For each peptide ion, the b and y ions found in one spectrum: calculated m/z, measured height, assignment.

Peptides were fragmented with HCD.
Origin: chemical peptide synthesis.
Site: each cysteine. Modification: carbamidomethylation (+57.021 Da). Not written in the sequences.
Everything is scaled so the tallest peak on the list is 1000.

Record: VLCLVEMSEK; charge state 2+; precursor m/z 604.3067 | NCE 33
147.1128,467 (y1)
213.1598,400 (b2)
276.1554,61 (y2)
363.1874,278 (y3)
373.1904,364 (b3)
494.2279,415 (y4)
498.2304,89 (y8^2)
623.2705,463 (y5)
714.3855,102 (b6)
722.3389,801 (y6)
835.4230,650 (y7)
932.4580,187 (b8)
995.4536,1000 (y8)
1108.5377,92 (y9)

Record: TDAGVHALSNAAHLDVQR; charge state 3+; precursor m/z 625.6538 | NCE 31
175.1190,552 (y1)
217.0819,500 (b2)
288.1190,79 (b3)
303.1775,186 (y2)
345.1405,613 (b4)
384.2116,946 (y6^2)
402.2459,600 (y3)
419.7301,110 (y7^2)
426.7141,65 (b9^2)
444.2089,153 (b5)
455.2487,214 (y8^2)
483.7356,44 (b10^2)
512.2701,59 (y9^2)
517.2729,891 (y4)
519.2542,216 (b11^2)
554.7727,39 (b12^2)
555.7861,348 (y10^2)
581.2678,201 (b6)
612.3282,437 (y11^2)
623.3022,99 (b13^2)
630.3569,746 (y5)
647.8467,737 (y12^2)
652.3049,260 (b7)
679.8442,97 (b14^2)
716.3762,1000 (y13^2)
765.3890,248 (b8)
765.9104,96 (y14^2)
767.4158,913 (y6)
786.8919,58 (b16^2)
794.4211,260 (y15^2)
829.9397,218 (y16^2)
838.4530,405 (y7)
852.4210,131 (b9)
887.4532,19 (y17^2)
909.4901,86 (y8)
966.4639,55 (b10)
1023.5330,98 (y9)
1037.5011,323 (b11)
1108.5382,297 (b12)
1110.5651,335 (y10)
1223.6492,192 (y11)
1294.6863,76 (y12)

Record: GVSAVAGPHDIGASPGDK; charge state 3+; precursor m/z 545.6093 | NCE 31
147.1128,413 (y1)
157.0972,913 (b2)
244.1292,179 (b3)
262.1397,138 (y2)
315.1663,125 (b4)
319.1612,68 (y3)
414.2347,67 (b5)
416.2140,551 (y4)
485.2718,33 (b6)
498.7409,252 (y10^2)
503.2460,149 (y5)
542.2933,5 (b7)
547.2673,358 (y11^2)
574.2831,59 (y6)
575.7780,474 (y12^2)
611.2966,753 (y13^2)
631.3046,242 (y7)
660.8307,377 (y14^2)
687.3441,5 (b16^2)
696.3493,129 (y15^2)
739.8654,1000 (y16^2)
744.3887,160 (y8)
744.8575,20 (b17^2)
859.4156,137 (y9)
996.4745,35 (y10)
1093.5272,68 (y11)
1132.5746,15 (b13)
1150.5487,130 (y12)
1221.5858,79 (y13)
1320.6543,9 (y14)

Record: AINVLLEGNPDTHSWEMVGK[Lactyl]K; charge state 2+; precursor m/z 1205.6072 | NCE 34
147.1128,105 (y1)
185.1284,252 (b2)
299.1714,1000 (b3)
347.2289,107 (y2)
398.2398,812 (b4)
404.2504,390 (y3)
503.3188,140 (y4)
511.3239,235 (b5)
634.3593,86 (y5)
743.8534,87 (y12^2)
763.4019,86 (y6)
949.4811,129 (y7)
1036.5132,190 (y8)
1173.5721,141 (y9)
1274.6198,132 (y10)
1486.6995,258 (y12)
1657.7639,91 (y14)
1786.8065,166 (y15)

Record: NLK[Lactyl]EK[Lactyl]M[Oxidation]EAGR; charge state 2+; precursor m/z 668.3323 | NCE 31
175.1190,193 (y1)
228.1343,323 (b2)
232.1404,537 (y2)
303.1775,205 (y3)
390.1895,49 (y6^2)
428.2504,776 (b3)
432.2201,275 (y4)
554.7688,513 (y8^2)
557.2930,121 (b4)
579.2555,247 (y5)
611.3108,115 (y9^2)
757.4091,17 (b5)
779.3716,401 (y6)
908.4142,1000 (y7)
1108.5303,594 (y8)
1161.5457,27 (b9)
1221.6144,26 (y9)

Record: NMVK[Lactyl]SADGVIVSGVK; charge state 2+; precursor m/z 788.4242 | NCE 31
147.1128,157 (y1)
246.0907,1000 (b2)
246.1812,7 (y2)
303.2027,86 (y3)
345.1591,745 (b3)
390.2347,270 (y4)
489.3031,283 (y5)
544.2762,12 (b10^2)
545.2752,71 (b4)
602.3872,200 (y6)
616.3483,83 (y12^2)
632.3073,29 (b5)
637.3265,16 (b12^2)
665.8372,12 (b13^2)
665.8824,23 (y13^2)
701.4556,59 (y7)
731.4027,17 (y14^2)
758.4771,259 (y8)
818.3713,7 (b7)
873.5040,204 (y9)
875.3928,15 (b8)
944.5411,358 (y10)
974.4612,17 (b9)
1031.5731,863 (y11)
1087.5452,13 (b10)
1186.6136,4 (b11)
1231.6892,523 (y12)
1330.7577,180 (y13)

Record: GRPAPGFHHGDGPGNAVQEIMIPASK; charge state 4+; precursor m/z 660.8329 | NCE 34
147.1128,53 (y1)
214.1299,71 (b2)
234.1448,128 (y2)
305.1819,48 (y3)
342.1848,8 (b7^2)
382.2197,50 (b4)
396.1882,11 (b12^3)
402.2347,1000 (y4)
410.7143,12 (b8^2)
428.5391,17 (b13^3)
447.5463,47 (b14^3)
479.2437,24 (b9^2)
485.5606,323 (b15^3)
507.7545,25 (b10^2)
509.2396,283 (b16^3)
515.3188,160 (y5)
536.2939,13 (b6)
542.2625,16 (b17^3)
565.2679,116 (b11^2)
584.9486,17 (b18^3)
593.7787,212 (b12^2)
627.9628,43 (b19^3)
646.3593,187 (y6)
670.8158,247 (b14^2)
683.3624,54 (b7)
727.8372,680 (b15^2)
759.4433,158 (y7)
763.3558,733 (b16^2)
812.8900,223 (b17^2)
820.4213,119 (b8)
876.9193,73 (b18^2)
888.4859,178 (y8)
941.4406,119 (b19^2)
957.4802,63 (b9)
997.9826,9 (b20^2)
1014.5016,15 (b10)
1016.5445,165 (y9)
1063.5029,10 (b21^2)
1115.6129,19 (y10)
1129.5286,87 (b11)
1168.5713,14 (b23^2)
1186.5500,20 (b12)

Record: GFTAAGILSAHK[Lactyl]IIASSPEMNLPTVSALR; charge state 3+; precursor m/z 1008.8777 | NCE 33
175.1190,87 (y1)
205.0972,65 (b2)
288.2030,22 (y2)
306.1448,80 (b3)
359.2401,37 (y3)
372.2242,32 (y7^2)
377.1819,52 (b4)
446.2722,118 (y4)
448.2191,43 (b5)
505.2405,48 (b6)
545.3406,58 (y5)
613.8300,30 (b12^2)
618.3246,55 (b7)
646.3882,59 (y6)
664.3556,84 (y12^2)
670.3721,39 (b13^2)
731.4086,28 (b8)
743.4410,1000 (y7)
856.5251,160 (y8)
970.5680,247 (y9)
1026.5367,51 (b11)
1101.6085,203 (y10)
1226.6528,171 (b12)
1230.6511,118 (y11)
1327.7039,756 (y12)
1339.7368,212 (b13)
1414.7358,99 (y13)
1452.8209,98 (b14)
1501.7679,146 (y14)
1523.8580,84 (b15)
1572.8051,131 (y15)
1610.8900,41 (b16)
1685.8890,53 (y16)
1697.9221,38 (b17)
1798.9731,36 (y17)

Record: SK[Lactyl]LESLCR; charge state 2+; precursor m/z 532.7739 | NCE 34
175.1190,444 (y1)
288.1554,1000 (b2)
401.2395,233 (b3)
617.3141,22 (b5)

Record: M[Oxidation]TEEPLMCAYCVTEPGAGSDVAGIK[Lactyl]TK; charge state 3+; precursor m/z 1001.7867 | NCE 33
147.1128,166 (y1)
248.1605,69 (y2)
249.0903,169 (b2)
448.2766,267 (y3)
507.1755,180 (b4)
618.3821,224 (y5)
636.8433,390 (y13^2)
689.4192,177 (y6)
717.3124,82 (b6)
788.4876,126 (y7)
848.3528,159 (b7)
1047.5681,255 (y10)
1118.6052,100 (y11)
1175.6266,133 (y12)
1272.6794,1000 (y13)

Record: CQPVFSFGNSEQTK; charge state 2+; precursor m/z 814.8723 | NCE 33
147.1128,63 (y1)
248.1605,94 (y2)
289.0965,731 (b2)
376.2191,71 (y3)
386.1493,107 (b3)
485.2177,59 (b4)
505.2617,60 (y4)
572.7671,12 (y10^2)
592.2937,117 (y5)
632.2861,21 (b5)
670.8277,94 (y12^2)
706.3366,80 (y6)
763.3581,337 (y7)
910.4265,285 (y8)
997.4585,499 (y9)
1144.5270,767 (y10)
1243.5953,126 (y11)
1340.6481,1000 (y12)

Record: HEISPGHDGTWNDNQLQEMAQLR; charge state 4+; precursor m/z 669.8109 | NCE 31
175.1190,186 (y1)
208.6344,13 (y3^2)
267.1088,306 (b2)
288.2030,91 (y2)
309.6732,20 (y5^2)
380.1928,162 (b3)
406.5160,47 (b11^3)
416.2616,202 (y3)
437.1961,75 (b8^2)
438.2238,8 (y7^2)
444.5303,11 (b12^3)
465.7068,84 (b9^2)
467.2249,145 (b4)
487.2987,296 (y4)
494.7658,5 (y8^2)
516.2307,318 (b10^2)
520.8869,40 (b14^3)
563.5731,310 (b15^3)
564.2776,27 (b5)
601.2678,95 (b16^3)
609.2703,179 (b11^2)
618.3392,468 (y5)
621.2991,42 (b6)
666.2918,293 (b12^2)
723.8053,336 (b13^2)
747.3818,731 (y6)
780.8267,243 (b14^2)
823.3912,4 (y13^2)
844.8560,342 (b15^2)
873.3849,70 (b8)
875.4404,1000 (y7)
901.3981,41 (b16^2)
965.4274,53 (b17^2)
988.5244,197 (y8)
1029.9486,15 (b18^2)
1031.4541,26 (b10)
1116.5830,13 (y9)
1130.9874,3 (b20^2)
1331.5763,7 (b12)
1446.6033,5 (b13)
1560.6462,12 (b14)